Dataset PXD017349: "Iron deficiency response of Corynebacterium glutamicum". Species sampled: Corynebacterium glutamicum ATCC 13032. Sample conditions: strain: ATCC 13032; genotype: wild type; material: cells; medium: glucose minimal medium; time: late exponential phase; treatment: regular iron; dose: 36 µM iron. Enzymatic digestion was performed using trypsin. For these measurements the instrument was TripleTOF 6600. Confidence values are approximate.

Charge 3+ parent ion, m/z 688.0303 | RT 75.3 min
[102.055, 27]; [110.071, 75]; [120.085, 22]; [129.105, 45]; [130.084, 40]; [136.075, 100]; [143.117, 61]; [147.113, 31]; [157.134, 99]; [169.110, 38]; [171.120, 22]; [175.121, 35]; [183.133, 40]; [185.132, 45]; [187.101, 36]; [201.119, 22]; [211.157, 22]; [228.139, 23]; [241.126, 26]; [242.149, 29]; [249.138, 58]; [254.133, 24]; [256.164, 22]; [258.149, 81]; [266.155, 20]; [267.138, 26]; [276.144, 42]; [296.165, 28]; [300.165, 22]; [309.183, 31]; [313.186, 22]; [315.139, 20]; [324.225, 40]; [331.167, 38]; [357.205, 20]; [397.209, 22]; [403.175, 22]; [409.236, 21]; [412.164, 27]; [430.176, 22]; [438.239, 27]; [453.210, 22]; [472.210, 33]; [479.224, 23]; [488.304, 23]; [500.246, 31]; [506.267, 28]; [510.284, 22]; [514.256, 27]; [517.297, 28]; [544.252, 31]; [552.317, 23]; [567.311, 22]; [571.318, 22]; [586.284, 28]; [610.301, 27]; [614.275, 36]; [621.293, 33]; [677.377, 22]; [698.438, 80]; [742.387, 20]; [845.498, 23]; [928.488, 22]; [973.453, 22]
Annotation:
147.113,y1 +K
517.297,y5
742.387,b6
130.084,y1-NH3
258.149,y2-H2O
157.134,a2
242.149,int AAV
256.164,int ALA
102.055,imm E
110.071,imm H
136.075,imm Y
Possible peptides: {"ALYEHKFTLEEALAAVEK": "weak"}